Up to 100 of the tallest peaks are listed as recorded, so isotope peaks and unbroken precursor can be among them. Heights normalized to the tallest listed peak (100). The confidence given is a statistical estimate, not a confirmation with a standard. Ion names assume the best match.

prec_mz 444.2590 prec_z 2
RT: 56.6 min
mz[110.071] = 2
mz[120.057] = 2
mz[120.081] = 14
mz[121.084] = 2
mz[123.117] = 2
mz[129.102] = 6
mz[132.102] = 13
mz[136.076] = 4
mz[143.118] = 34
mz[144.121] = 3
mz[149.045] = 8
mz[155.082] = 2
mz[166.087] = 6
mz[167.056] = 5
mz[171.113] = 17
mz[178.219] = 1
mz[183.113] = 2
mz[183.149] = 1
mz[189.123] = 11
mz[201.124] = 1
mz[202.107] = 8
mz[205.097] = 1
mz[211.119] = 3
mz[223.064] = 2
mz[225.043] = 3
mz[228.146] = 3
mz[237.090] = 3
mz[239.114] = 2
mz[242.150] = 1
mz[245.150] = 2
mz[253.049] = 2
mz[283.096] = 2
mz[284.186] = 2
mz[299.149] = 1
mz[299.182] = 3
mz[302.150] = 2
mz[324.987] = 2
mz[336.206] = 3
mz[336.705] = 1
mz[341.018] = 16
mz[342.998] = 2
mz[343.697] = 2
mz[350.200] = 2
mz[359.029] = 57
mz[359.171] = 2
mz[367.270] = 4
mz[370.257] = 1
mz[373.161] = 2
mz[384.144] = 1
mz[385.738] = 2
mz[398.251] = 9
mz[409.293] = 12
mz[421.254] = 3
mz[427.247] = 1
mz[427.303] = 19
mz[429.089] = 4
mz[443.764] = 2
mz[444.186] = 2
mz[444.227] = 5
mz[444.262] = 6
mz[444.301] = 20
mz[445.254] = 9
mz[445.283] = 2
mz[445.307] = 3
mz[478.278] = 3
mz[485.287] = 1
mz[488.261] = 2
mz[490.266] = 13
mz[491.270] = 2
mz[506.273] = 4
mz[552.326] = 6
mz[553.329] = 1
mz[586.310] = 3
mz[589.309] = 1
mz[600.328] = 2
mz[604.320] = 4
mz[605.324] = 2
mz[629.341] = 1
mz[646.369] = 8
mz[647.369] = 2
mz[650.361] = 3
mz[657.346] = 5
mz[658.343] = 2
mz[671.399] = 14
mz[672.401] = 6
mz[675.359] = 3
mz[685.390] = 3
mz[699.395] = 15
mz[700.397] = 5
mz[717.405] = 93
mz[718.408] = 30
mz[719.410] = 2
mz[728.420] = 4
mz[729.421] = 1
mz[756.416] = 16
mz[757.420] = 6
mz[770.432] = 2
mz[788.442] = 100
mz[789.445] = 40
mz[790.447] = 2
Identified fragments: Imm-F = 120.081; Imm-F iso1 = 121.084; y1 = 132.102; a2 = 143.118; a2 iso1 = 144.121; int PG = 155.082; b2 = 171.113; y2 = 189.123; int GF = 205.097; int AR = 228.146; b3 = 242.150; int AAR = 299.182; int PGF = 302.150; b7^2 = 350.200; int PGFG = 359.171; a4 = 370.257; b4 = 398.251; p^2 = 444.262; b5-NH3 = 478.278; y5 = 490.266; y5 iso1 = 491.270; b6 = 552.326; b6 iso1 = 553.329; y6-NH3 = 629.341; y6 = 646.369; y6 iso1 = 647.369; a7 = 671.399; a7 iso1 = 672.401; b7 = 699.395; b7 iso1 = 700.397; y7 = 717.405; y7 iso1 = 718.408; y7 iso2 = 719.410; a8 = 728.420; a8 iso1 = 729.421; b8 = 756.416; b8 iso1 = 757.420; y8 = 788.442; y8 iso1 = 789.445; y8 iso2 = 790.447
Best match: VAARPGFGL
ID confidence: confident, 99%
Chemical formula: C41H66N12O10
Monoisotopic mass: 886.5025 Da
Explained intensity: 64%
Cleavages seen: 7 of 8
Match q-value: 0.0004
Species: Homo sapiens

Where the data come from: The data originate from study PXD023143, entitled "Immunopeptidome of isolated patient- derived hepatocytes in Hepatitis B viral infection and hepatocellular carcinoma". The sample is from Homo sapiens. Sample conditions: extract: HLA-I bound peptides (immunoprecipitation). No protease was added before measurement. Fragmentation by HCD; spectra measured on Orbitrap Fusion Lumos.